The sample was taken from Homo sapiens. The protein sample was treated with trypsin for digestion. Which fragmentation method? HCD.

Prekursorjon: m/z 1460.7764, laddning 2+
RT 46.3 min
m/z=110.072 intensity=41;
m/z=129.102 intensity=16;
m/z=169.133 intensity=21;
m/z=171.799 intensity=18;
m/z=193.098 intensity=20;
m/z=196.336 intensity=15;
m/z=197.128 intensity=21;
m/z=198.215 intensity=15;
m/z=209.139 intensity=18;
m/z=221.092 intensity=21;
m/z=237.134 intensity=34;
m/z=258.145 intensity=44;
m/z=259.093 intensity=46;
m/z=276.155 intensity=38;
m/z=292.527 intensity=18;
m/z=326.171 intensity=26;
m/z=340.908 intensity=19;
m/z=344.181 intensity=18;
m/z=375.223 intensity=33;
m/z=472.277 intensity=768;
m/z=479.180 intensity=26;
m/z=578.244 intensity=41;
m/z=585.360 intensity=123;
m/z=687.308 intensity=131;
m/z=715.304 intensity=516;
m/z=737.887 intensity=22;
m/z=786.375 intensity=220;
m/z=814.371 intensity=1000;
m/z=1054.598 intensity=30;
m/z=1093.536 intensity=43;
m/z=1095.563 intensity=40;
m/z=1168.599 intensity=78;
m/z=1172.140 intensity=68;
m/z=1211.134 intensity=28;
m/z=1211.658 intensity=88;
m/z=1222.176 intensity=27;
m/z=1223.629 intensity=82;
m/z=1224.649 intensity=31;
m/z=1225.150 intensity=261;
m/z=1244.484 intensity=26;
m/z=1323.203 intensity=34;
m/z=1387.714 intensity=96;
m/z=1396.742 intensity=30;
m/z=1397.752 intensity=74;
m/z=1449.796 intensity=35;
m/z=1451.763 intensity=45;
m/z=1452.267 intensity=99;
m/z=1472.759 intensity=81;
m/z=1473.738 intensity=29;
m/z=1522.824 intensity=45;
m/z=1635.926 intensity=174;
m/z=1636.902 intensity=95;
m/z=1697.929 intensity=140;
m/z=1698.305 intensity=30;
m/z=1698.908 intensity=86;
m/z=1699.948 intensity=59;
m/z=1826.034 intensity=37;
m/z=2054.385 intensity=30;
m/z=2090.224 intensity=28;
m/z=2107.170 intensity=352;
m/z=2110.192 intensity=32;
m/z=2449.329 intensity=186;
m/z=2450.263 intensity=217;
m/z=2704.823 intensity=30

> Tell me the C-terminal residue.
Lysine (K).

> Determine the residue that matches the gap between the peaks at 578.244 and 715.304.
The gap is 137.060, which matches histidine (H), residue mass 137.059.

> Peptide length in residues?
26 residues.

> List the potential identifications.
GYEEVHVPALKPKPFGSEEQLLPVEK
Confidence: 99%
Competing matches: nothing close

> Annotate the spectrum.
110.072 = immonium H, 129.102 = y1-H2O, 169.133 = VP-CO internal, 193.098 = a2, 197.128 = VP internal, 209.139 = VH-CO internal, 221.092 = b2, 237.134 = VH internal, 258.145 = y2-H2O, 259.093 = EE internal, 276.155 = y2, 326.171 = PVE internal, 375.223 = y3, 472.277 = y4, 479.180 = b4, 578.244 = b5, 585.360 = y5, 687.308 = a6, 715.304 = b6, 786.375 = a7, 814.371 = b7, 1168.599 = b21(2+), 1172.140 = y21(2+), 1223.629 = b11, 1225.150 = b22(2+), 1323.203 = b24(2+), 1387.714 = b25(2+), 1451.763 = p-H2O(2+), 1452.267 = p-NH3(2+), 1472.759 = y13, 1697.929 = y15, 2107.170 = y19

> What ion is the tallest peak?
What appears at m/z 814.371 is b7, namely the first 7 residues (GYEEVHV), charge 1+.